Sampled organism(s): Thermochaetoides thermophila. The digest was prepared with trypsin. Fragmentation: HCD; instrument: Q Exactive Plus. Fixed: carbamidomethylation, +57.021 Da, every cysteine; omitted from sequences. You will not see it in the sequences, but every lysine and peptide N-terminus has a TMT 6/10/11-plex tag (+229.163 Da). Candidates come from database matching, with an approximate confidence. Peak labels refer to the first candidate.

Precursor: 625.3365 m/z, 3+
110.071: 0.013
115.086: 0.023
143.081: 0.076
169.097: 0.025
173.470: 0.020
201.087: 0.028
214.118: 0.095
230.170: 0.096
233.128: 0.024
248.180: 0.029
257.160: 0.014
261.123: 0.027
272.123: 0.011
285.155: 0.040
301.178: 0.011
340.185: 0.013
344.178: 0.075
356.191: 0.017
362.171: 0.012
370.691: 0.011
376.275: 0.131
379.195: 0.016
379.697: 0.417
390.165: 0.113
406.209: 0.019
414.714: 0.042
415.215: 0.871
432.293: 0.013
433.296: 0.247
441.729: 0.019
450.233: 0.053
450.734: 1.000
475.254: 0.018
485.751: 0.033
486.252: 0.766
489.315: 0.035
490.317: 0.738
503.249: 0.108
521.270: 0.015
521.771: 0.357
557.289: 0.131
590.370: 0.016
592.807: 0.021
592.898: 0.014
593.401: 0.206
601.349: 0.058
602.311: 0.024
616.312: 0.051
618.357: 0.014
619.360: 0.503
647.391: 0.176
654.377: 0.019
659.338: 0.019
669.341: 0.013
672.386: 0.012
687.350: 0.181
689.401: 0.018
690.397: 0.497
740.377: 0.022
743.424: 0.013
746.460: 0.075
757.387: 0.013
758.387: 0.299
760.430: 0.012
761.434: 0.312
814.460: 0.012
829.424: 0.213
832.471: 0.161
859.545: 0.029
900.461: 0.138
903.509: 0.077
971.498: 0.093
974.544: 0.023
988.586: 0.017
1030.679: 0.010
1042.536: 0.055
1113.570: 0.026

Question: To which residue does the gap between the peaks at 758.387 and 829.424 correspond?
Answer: Difference 71.037, in line with alanine (A) (residue mass 71.037).

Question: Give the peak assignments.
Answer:
| m/z | ion |
|---|---|
| 376.275 | y_1 +K |
| 433.296 | y_2 +G |
| 490.317 | y_3 +G |
| 619.360 | y_4 +E |
| 690.397 | y_5 +A |
| 761.434 | y_6 +A |
| 832.471 | y_7 +A |
| 903.509 | y_8 +A |
| 974.544 | y_9 +A |
| 616.312 | b_4 |
| 687.350 | b_5 +A |
| 758.387 | b_6 +A |
| 829.424 | b_7 +A |
| 900.461 | b_8 +A |
| 971.498 | b_9 +A |
| 1042.536 | b_10 +A |
| 1113.570 | b_11 +A |
| 601.349 | y_4-H2O |
| 301.178 | y_4-H2O^2+ |
| 672.386 | y_5-H2O |
| 743.424 | y_6-H2O |
| 814.460 | y_7-H2O |
| 669.341 | b_5-H2O |
| 740.377 | b_6-H2O |
| 115.086 | int AA-CO |
| 143.081 | int AA |
| 201.087 | int EA |
| 214.118 | int AAA |
| 272.123 | int EAA |
| 285.155 | int AAAA |
| 230.170 | whole tag |

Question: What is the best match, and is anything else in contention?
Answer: AADEAAAAAAAAAEGGK
Est. probability: 0.99
Could also be: none

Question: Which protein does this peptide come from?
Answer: Cytochrome oxidase c assembly-domain-containing protein (CTHT_0044980, G0S990, Chaetomium thermophilum), residues 335 to 351.

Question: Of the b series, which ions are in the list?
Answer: b4, b5, b6, b7, b8, b9, b10 and b11.

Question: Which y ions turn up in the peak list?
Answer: y1, y2, y3, y4, y5, y6, y7, y8 and y9.